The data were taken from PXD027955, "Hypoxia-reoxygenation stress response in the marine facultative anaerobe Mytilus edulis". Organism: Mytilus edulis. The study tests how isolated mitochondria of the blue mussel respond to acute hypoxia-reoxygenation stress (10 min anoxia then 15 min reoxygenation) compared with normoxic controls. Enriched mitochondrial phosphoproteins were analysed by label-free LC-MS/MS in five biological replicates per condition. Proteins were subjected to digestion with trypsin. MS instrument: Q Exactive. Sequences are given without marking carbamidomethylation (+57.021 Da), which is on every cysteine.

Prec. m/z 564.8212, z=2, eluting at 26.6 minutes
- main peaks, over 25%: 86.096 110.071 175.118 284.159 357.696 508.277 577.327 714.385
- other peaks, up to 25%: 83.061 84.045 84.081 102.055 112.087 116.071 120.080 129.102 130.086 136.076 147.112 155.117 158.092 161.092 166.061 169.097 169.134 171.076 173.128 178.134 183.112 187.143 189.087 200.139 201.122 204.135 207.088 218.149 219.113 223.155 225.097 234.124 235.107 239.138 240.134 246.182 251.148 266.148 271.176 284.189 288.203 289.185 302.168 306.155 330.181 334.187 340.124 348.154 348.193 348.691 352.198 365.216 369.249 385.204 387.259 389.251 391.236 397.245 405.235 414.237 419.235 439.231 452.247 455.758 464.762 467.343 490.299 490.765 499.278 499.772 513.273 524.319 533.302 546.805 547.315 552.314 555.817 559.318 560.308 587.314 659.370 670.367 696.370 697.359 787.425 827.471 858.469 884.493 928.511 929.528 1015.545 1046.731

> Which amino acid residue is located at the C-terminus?
The residue is arginine (R).

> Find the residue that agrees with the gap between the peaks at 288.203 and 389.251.
Between the peaks lies a gap of 101.048, matching threonine (T), for which the residue mass is 101.048.

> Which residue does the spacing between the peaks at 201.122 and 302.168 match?
A residue mass of 101.048, that of threonine (T), matches the observed gap of 101.046.

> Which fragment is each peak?
175.118 y1 +R
288.203 y2 +L
389.251 y3 +T
490.299 y4 +T
577.327 y5 +S
714.385 y6 +H
357.696 y6++
827.471 y7 +I
414.237 y7++
928.511 y8 +T
464.762 y8++
1015.545 y9 +S
508.277 y9++
201.122 b2 +IS
302.168 b3 +T
552.314 b5 +IH
158.092 y1-NH3
271.176 y2-NH3
559.318 y5-H2O
560.308 y5-NH3
696.370 y6-H2O
697.359 y6-NH3
348.691 y6-H2O++
405.235 y7-H2O++
455.758 y8-H2O++
499.278 y9-H2O++
499.772 y9-NH3++
183.112 b2-H2O
284.159 b3-H2O
397.245 b4-H2O
173.128 a2
524.319 a5
555.817 prec-H2O++
161.092 internal ST-CO
171.076 internal ST-H2O
189.087 internal ST
207.088 internal HS-H2O
223.155 internal IH-CO
225.097 internal HS
251.148 internal IH
334.187 internal TIH-H2O
352.198 internal TIH
439.231 internal STIH
86.096 L/I immonium
110.071 H immonium
112.087 R-NH3 immonium

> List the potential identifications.
ISTIHSTTLR, probability 99%

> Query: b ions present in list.
b2, b3 and b5.

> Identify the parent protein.
Calcium-transporting ATPase (MEDL_15217, A0A8S3R0W7), residues 73 to 82.